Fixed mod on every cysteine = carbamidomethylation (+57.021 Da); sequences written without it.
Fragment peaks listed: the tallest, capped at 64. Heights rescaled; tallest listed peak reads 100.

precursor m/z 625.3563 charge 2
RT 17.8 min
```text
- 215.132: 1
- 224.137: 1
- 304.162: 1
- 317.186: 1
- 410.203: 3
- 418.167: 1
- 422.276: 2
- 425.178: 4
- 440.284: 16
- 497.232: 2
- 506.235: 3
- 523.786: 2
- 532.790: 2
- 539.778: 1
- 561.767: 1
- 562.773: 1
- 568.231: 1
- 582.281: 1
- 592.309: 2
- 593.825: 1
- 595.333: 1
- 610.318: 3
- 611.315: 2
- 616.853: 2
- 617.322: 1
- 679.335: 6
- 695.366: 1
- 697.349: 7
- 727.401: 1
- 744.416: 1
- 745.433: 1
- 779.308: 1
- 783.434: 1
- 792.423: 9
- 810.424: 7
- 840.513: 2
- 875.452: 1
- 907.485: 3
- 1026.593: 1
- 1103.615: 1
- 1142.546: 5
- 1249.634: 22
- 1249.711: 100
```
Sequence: QIAD[Dehydrated]SLSIPPVK, uncertain, 60%; something else, uncertain, 40%
Measured neutral mass: 1248.698 Da
Peak assignments:
- 224.14: b2-H2O
- 410.20: b4
- 422.28: y4-H2O
- 440.28: y4
- 497.23: b5
- 592.31: b6-H2O
- 610.32: b6
- 616.85: prec-NH3++
- 679.34: b7-H2O
- 697.35: b7
- 792.42: b8-H2O
- 810.42: b8
- 840.51: y8
- 907.49: b9
- 1103.62: b11
- 1249.71: prec

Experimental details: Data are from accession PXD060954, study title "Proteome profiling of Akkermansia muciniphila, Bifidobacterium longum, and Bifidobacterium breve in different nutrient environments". Biological source: Akkermansia muciniphila ATCC BAA-835. Sample conditions: strain: ATCC BAA-835; treatment: monoculture; medium: BHI base medium; material: cell pellet; time: 24 h. The proteins were cleaved with trypsin. Acquisition instrument: timsTOF Pro.